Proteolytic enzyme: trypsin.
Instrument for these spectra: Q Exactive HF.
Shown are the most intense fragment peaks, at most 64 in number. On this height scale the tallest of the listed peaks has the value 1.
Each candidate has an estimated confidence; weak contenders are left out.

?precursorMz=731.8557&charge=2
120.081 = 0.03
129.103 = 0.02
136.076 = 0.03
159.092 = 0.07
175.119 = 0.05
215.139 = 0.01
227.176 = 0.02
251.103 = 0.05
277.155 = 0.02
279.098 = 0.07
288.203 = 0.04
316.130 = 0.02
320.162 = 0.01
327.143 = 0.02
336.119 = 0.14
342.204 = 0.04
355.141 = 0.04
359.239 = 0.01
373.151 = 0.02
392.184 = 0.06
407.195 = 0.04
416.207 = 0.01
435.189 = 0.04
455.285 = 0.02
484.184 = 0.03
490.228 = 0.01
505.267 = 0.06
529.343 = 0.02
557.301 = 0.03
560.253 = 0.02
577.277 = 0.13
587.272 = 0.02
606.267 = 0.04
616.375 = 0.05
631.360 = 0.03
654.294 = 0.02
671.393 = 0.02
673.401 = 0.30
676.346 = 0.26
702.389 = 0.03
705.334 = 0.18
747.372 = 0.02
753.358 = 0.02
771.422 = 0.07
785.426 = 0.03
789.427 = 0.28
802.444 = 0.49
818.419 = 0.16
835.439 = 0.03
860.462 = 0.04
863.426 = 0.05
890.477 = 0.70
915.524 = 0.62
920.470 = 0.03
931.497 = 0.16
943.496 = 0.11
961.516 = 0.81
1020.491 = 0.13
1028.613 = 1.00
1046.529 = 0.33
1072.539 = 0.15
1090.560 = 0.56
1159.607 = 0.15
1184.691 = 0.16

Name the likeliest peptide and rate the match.
EGWEATLVC(cam)ELR
Confidence: 99%

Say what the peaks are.
175.119 -> y1; 288.203 -> y2; 577.277 -> y4; 676.346 -> y5; 789.427 -> y6; 890.477 -> y7; 961.516 -> y8; 1090.560 -> y9; 373.151 -> b3; 560.253 -> y4-17; 771.422 -> y6-18; 943.496 -> y8-18; 1072.539 -> y9-18; 355.141 -> b3-18; 484.184 -> b4-18; 215.139 -> int(TL); 316.130 -> int(WE); 159.092 -> imm. W
Likely also present: DYGVLLEGSGLALR/2 at m/z 731.90, with 279.098 -> b2; 336.119 -> b3; 359.239 -> y3; 435.189 -> b4; 529.343 -> y5; 616.375 -> y6; 673.401 -> y7; 802.444 -> y8; 915.524 -> y9; 1028.613 -> y10